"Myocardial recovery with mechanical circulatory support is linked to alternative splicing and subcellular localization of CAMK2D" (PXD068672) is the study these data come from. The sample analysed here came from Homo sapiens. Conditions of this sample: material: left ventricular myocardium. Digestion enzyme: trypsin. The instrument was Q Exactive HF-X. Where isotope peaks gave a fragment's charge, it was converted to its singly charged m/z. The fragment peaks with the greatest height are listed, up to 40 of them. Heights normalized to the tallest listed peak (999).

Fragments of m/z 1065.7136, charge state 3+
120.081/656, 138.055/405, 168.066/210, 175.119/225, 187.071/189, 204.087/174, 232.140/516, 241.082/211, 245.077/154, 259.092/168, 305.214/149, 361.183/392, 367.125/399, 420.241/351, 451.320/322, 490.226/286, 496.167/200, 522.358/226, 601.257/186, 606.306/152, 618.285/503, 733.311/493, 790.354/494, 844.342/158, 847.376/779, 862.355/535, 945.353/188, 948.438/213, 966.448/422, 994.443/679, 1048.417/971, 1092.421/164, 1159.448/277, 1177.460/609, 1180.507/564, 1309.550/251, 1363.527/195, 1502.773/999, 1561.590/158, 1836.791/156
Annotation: 175.119 y1; 232.140 y2; 361.183 y3; 490.226 y4; 618.285 y5; 733.311 y6; 862.355 y7; 1048.417 y9; 1177.460 y10; 1363.527 y12; 420.241 b1; 606.306 b3; 945.353 b6; 1092.421 b7; 601.257 y5-NH3; 844.342 y7-H2O; 1159.448 y10-H2O; 1561.590 y14-H3PO4; 790.354 b5-H3PO4; 847.376 b6-H3PO4; 994.443 b7-H3PO4; 1180.507 b9-H3PO4; 1309.550 b10-H3PO4; 187.071 internal-GE; 241.082 internal-EE-H2O; 245.077 internal-DE; 259.092 internal-EE; 120.081 Imm-F; 305.214 cleaved tag
Call: [+304.2071]-DGES[+79.9663]DGFADEEES[+79.9663]GEEGEEDQEEGR 99%
Calculated mass: 3194.1207 Da; Mass error: -0.5 ppm; Share of listed intensity explained: 74%; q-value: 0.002; Protein: Nestin (NES, P48681); Position in protein: 1406-1430; Species: Homo sapiens; Precursor neutral mass: 3194.119 Da